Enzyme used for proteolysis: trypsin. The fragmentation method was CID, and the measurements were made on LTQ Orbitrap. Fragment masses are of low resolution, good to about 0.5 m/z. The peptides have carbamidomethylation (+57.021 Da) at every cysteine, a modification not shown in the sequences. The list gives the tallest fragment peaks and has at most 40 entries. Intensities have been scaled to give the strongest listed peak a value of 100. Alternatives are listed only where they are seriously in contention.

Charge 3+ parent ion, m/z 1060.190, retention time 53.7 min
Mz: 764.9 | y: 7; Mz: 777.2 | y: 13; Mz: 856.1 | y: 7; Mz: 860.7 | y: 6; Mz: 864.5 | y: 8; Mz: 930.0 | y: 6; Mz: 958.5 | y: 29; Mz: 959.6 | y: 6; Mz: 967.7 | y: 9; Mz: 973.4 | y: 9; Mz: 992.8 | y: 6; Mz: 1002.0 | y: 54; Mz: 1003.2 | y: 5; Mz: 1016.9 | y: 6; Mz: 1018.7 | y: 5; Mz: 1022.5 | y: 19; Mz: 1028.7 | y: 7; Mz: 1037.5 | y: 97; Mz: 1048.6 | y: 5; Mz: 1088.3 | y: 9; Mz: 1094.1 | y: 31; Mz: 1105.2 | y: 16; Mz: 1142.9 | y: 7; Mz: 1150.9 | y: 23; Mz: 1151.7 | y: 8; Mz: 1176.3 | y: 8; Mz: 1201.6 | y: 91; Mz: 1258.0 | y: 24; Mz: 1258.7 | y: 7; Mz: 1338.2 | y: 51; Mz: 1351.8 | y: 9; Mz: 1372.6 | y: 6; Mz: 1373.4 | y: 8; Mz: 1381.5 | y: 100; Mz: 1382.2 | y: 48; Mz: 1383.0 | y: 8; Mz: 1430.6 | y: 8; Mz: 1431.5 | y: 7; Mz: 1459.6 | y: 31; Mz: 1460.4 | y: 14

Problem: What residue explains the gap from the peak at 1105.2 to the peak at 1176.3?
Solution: The gap equals 71.1 and corresponds to alanine (A), which has a residue mass of 71.0.

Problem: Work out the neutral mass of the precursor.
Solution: Take the m/z, subtract 1.00728, multiply what remains by 3, and you get 3177.548 Da.

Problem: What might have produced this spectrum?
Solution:
1. IFGVSCITNLASGMQATLNHEEVVETTTR [firm]

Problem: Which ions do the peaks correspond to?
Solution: [(764.9, "y13^2+"), (777.2, "b7"), (864.5, "y15^2+"), (930.0, "y16^2+"), (958.5, "y17^2+"), (973.4, "y27^3+"), (992.8, "y18-18^2+"), (1002.0, "y18^2+"), (1022.5, "y28^3+"), (1037.5, "y19^2+"), (1088.3, "b10-17"), (1094.1, "y20^2+"), (1105.2, "b10"), (1150.9, "y21^2+"), (1176.3, "b11"), (1201.6, "y22^2+"), (1258.0, "y23^2+"), (1338.2, "y24^2+"), (1372.6, "y25-18^2+"), (1381.5, "y25^2+"), (1459.6, "y27^2+")]

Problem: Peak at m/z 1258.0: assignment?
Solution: The identity of the m/z 1258.0 peak is y23^2+: the last 23 residues (ITNLASGMQATLNHEEVVETTTR), charge 2+.

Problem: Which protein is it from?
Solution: Purine nucleoside phosphorylase (C8U37_10758, A0A2T5ILJ2), residues 228 to 256.

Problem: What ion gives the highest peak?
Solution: m/z 1381.5 represents y25^2+, namely the last 25 residues (SCITNLASGMQATLNHEEVVETTTR), charge 2+.

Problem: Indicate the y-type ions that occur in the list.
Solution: y13, y15, y16, y17, y18, y19, y20, y21, y22, y23, y24, y25, y27 and y28.